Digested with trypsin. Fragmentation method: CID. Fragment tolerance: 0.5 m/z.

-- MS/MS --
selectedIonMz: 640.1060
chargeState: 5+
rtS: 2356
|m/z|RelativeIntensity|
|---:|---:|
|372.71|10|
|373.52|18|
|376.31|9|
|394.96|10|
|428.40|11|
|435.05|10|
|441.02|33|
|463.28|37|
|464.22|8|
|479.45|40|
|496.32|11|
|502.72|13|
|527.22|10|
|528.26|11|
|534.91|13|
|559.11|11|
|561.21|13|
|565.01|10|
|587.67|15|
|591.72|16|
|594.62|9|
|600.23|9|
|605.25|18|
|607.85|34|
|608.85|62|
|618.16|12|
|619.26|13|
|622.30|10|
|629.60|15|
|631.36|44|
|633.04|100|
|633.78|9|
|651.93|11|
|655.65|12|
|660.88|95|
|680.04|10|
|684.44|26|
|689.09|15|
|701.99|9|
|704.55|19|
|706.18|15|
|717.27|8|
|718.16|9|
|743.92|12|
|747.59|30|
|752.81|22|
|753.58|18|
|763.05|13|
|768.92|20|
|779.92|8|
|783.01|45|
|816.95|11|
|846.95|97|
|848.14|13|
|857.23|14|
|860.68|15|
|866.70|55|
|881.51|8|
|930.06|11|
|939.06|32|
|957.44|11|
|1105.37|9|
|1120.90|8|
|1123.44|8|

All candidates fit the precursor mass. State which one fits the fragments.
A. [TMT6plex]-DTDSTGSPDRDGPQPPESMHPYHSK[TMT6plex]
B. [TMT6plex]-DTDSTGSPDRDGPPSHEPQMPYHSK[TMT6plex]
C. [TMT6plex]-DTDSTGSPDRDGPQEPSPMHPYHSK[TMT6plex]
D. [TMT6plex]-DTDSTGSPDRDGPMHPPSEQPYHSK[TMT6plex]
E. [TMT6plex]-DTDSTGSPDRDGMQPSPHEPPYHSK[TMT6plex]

Option E, [TMT6plex]-DTDSTGSPDRDGMQPSPHEPPYHSK[TMT6plex]. Matched b and y ions: 16 for A, 20 for B, 16 for C, 19 for D and 27 for E.

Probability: 99%
Annotated peaks: {"376.31": "y1 +K[TMT6plex]", "463.28": "y2 +S", "600.23": "y3 +H", "957.44": "y6 +PPY", "479.45": "y6^2", "660.88": "y9^2 +PHE", "607.85": "y14^3", "561.21": "b3 +[TMT6plex]-DTD", "1105.37": "b9", "631.36": "b10^2 +R", "689.09": "b11^2 +D", "717.27": "b12^2 +G", "783.01": "b13^2 +M", "846.95": "b14^2 +Q", "939.06": "b16^2 +PS", "866.70": "b22^3", "704.55": "y10^2 or b18^3", "816.95": "y12^2 or y20^3", "464.22": "y2 M+1"}